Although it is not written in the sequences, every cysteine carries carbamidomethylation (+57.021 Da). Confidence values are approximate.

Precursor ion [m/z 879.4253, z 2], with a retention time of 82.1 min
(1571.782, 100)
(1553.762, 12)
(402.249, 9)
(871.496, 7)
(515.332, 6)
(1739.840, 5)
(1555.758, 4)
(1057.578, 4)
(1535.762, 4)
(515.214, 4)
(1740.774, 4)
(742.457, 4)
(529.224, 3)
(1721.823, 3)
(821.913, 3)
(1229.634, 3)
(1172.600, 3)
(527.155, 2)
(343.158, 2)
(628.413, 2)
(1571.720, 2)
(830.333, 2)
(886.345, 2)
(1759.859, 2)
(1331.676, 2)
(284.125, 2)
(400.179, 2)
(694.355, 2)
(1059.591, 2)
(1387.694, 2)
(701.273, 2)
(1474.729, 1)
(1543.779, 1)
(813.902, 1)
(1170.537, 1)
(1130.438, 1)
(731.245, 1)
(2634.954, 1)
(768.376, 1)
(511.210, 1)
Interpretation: DAPSGTGDWENLINLR
Estimated confidence: confident
Mods: none | Formula: C75H116N22O27 | Theoretical neutral mass: 1756.8380 Da | Error: -1.1 ppm | Intensity explained: 78% | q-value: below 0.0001 | Order not fixed by the main ion series: G5-T6, N14-R16
Identified fragments: 284.125 is b3, 343.158 is internal PSGT, 402.249 is y3, 511.210 is b6-H2O, 515.332 is y4, 529.224 is b6, 628.413 is y5, 694.355 is y12++, 701.273 is b8, 742.457 is y6, 821.913 is y15++, 871.496 is y7, 1057.578 is y8, 1130.438 is b11, 1172.600 is y9, 1229.634 is y10, 1387.694 is y12, 1474.729 is y13, 1553.762 is y14-H2O, 1571.782 is y14

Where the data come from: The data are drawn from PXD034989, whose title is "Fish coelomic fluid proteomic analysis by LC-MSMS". Enzyme used for proteolysis: trypsin. Instrument used: timsTOF Pro.